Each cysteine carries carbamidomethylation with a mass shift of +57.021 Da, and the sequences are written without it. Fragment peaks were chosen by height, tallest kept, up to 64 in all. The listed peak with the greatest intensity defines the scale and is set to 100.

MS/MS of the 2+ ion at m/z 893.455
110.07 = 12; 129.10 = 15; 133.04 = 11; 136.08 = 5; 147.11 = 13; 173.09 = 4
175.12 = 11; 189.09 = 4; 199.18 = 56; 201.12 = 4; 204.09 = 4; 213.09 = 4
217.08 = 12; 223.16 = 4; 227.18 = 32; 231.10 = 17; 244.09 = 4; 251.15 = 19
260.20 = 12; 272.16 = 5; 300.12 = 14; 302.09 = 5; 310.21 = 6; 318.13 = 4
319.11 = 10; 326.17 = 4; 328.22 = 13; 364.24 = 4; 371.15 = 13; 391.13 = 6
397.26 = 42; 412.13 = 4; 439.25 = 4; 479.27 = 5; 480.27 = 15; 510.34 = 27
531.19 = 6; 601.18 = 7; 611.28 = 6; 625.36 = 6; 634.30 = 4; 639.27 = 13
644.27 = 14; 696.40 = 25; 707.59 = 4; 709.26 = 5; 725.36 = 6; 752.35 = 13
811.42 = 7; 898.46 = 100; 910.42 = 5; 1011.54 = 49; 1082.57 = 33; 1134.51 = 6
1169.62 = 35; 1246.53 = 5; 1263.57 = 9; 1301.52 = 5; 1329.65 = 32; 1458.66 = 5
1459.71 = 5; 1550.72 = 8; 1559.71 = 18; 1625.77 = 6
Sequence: LITECSAISDADIHLK
Estimated confidence: almost certain, 99%
Molecular formula: C76H128N20O27S
Explained intensity: 72%
Bond coverage: 14 of 15
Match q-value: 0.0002
Source protein: OBP21 (551935, A0A8U0WQH9)
Protein positions: 100-115
Protein's organism: Apis mellifera
Neutral mass: 1784.895 Da
Annotation:
| m/z | ion |
|---|---|
| 110.07 | immonium H |
| 129.10 | y1-H2O |
| 133.04 | immonium C(cam) |
| 147.11 | y1 |
| 199.18 | a2 |
| 201.12 | int(IS) |
| 213.09 | int(TE-H2O) |
| 223.16 | int(IH-CO) |
| 227.18 | b2 |
| 231.10 | int(TE) |
| 251.15 | int(IH) |
| 260.20 | y2 |
| 272.16 | int(SAI) |
| 310.21 | b3-H2O |
| 319.11 | int(CSA) |
| 328.22 | b3 |
| 364.24 | int(IHL) |
| 391.13 | int(TEC) |
| 397.26 | y3 |
| 439.25 | b4-H2O |
| 510.34 | y4 |
| 625.36 | y5 |
| 696.40 | y6 |
| 811.42 | y7 |
| 898.46 | y8 |
| 1011.54 | y9 |
| 1082.57 | y10 |
| 1169.62 | y11 |
| 1329.65 | y12 |
| 1559.71 | y14 |

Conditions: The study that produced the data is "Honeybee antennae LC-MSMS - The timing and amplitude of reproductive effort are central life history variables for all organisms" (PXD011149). This one is from Apis mellifera. Enzymatic digestion was performed using trypsin. Spectrometer: Q Exactive.